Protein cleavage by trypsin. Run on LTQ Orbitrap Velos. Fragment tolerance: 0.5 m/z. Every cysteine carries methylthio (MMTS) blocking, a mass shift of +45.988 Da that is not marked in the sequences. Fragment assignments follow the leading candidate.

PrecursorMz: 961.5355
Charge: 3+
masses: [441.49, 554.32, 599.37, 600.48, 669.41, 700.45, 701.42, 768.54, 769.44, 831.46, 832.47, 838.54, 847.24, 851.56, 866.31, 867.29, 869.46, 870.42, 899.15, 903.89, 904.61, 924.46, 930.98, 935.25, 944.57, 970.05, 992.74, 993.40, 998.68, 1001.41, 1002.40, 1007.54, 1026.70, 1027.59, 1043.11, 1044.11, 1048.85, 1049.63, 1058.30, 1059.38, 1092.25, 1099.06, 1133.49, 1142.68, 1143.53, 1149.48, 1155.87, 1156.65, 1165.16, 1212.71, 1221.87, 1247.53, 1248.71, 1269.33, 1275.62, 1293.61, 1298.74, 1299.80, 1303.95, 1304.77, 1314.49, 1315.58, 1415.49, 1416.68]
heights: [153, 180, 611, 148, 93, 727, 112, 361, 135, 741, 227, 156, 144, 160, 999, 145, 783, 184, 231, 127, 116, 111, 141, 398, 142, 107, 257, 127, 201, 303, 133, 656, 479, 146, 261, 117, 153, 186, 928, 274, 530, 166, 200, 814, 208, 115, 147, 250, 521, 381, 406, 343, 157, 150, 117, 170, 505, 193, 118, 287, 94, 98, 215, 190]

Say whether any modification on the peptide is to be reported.
No.

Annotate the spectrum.
554.32 b5 | 599.37 y5 | 600.48 y5 iso1 | 669.41 b6 | 700.45 y6 | 701.42 y6 iso1 | 768.54 b7 | 769.44 b7 iso1 | 831.46 y7 | 832.47 y7 iso1 | 838.54 b16-H2O^2+ | 869.46 b8 | 870.42 b8 iso1 | 944.57 y8 | 970.05 b19^2+ | 998.68 y19-H2O^2+ | 1001.41 y9 | 1002.40 y9 iso1 | 1007.54 y19^2+ | 1026.70 b20^2+ | 1058.30 y20^2+ | 1092.25 b21^2+ | 1142.68 b22^2+ | 1165.16 y22^2+ | 1221.87 y23^2+ | 1247.53 b24^2+ | 1269.33 y24-H2O^2+ | 1293.61 b12

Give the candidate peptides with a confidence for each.
DVLLLDVTPLTLGIETMGGIMTPLIEK, 0.99